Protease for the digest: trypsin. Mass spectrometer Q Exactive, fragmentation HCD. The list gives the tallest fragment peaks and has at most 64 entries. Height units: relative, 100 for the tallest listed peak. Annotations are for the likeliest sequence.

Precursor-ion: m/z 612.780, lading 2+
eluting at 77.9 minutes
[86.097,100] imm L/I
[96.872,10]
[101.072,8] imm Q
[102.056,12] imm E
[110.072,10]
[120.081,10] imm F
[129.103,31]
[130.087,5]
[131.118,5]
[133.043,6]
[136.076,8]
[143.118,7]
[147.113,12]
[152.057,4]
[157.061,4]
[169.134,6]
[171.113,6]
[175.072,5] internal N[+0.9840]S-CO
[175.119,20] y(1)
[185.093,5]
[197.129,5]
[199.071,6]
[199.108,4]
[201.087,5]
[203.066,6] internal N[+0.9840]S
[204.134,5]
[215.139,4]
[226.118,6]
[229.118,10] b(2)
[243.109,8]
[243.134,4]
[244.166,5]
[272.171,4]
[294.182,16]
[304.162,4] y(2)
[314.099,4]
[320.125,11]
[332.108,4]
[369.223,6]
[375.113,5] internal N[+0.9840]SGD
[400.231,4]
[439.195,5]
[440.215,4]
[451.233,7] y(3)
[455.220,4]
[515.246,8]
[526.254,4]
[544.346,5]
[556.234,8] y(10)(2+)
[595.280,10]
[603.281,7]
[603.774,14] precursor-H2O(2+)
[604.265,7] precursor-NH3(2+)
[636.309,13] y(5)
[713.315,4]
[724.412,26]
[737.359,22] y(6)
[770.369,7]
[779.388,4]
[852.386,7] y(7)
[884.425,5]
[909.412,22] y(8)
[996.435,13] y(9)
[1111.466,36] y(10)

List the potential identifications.
IN[+0.9840]SGDTGQFER
Confidence: 0.99